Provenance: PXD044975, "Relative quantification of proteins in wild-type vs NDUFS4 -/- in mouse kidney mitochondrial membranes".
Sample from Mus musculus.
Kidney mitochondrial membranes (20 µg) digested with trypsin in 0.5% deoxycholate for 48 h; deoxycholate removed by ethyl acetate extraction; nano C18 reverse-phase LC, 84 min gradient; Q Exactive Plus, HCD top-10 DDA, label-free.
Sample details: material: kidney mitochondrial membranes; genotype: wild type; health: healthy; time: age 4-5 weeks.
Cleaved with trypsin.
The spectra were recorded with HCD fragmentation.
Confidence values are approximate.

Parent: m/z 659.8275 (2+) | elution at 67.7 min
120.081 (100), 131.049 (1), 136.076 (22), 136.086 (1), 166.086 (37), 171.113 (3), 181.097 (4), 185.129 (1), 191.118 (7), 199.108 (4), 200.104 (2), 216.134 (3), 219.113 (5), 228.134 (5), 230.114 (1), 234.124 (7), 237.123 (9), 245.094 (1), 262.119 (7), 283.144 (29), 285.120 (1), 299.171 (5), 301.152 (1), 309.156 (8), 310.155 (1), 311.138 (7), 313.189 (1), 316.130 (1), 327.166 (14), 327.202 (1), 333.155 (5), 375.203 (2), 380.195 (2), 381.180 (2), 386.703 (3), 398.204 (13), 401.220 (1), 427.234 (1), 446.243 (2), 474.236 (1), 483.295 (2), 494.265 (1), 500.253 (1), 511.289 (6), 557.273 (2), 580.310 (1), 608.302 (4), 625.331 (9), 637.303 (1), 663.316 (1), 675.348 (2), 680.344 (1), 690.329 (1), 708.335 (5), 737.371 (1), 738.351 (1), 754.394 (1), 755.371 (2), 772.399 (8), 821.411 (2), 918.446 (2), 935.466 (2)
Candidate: YFPTQALNFAF [0.99]
Mods: none; Formula: C66H87N13O16; Calculated mass: 1317.6394 Da; Mass error: +0.8 ppm; Matched intensity: 86%; Termini: one end was not made by the enzyme
Peak identities:
- 120.081: Imm-F
- 136.076: Imm-Y
- 166.086: y1
- 171.113: internal PT-28
- 181.097: internal PT-18
- 185.129: internal AL
- 199.108: internal PT
- 200.104: internal QA
- 219.113: y2-18
- 228.134: internal LN
- 230.114: internal TQ
- 234.124: internal NF-28
- 237.123: y2
- 262.119: internal NF
- 283.144: a2
- 299.171: internal ALN
- 301.152: internal TQA
- 309.156: internal PTQ-18
- 311.138: b2
- 313.189: internal QAL
- 327.166: internal PTQ
- 333.155: internal NFA
- 375.203: internal LNF
- 380.195: a3
- 398.204: internal PTQA
- 446.243: internal ALNF
- 474.236: internal FPTQ
- 511.289: internal PTQAL
- 625.331: internal PTQALN
- 637.303: b5
- 680.344: a6
- 690.329: b6-18
- 708.335: b6
- 821.411: b7
- 918.446: b8-17
- 935.466: b8